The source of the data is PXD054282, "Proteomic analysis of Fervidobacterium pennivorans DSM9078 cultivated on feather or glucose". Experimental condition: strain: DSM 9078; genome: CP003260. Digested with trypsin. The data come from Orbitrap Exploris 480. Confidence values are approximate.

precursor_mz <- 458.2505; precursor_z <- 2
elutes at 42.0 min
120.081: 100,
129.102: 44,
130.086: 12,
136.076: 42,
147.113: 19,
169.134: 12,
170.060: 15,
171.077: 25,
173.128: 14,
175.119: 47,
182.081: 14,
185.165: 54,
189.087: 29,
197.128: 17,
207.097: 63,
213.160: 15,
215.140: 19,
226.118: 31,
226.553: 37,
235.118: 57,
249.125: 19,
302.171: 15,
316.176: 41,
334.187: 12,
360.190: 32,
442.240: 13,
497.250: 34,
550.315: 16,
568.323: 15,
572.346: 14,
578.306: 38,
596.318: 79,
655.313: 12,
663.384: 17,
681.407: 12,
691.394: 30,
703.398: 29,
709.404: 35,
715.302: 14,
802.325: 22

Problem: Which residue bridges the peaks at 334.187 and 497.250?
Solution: The separation is 163.063, consistent with tyrosine (Y) at residue mass 163.063.

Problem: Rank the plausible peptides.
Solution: HPVYVLTS [almost certain]

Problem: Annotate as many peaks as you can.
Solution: [(207.097, "y(2)"), (235.118, "b(2)"), (334.187, "b(3)"), (497.250, "b(4)"), (249.125, "b(4)^2"), (596.318, "b(5)"), (709.404, "b(6)"), (189.087, "y(2)-H2O"), (302.171, "y(3)-H2O"), (316.176, "b(3)-H2O"), (578.306, "b(5)-H2O"), (691.394, "b(6)-H2O"), (568.323, "a(5)"), (681.407, "a(6)"), (169.134, "int(PV-CO)"), (185.165, "int(VL-CO)"), (197.128, "int(PV)"), (213.160, "int(VL)"), (215.140, "int(LT)"), (360.190, "int(PVY)"), (572.346, "int(PVYVL)"), (136.076, "Imm-Y")]

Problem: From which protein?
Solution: Serine-pyruvate aminotransferase/archaeal aspartate aminotransferase (Ferpe_0342, H9UAE0), residues 54 to 61.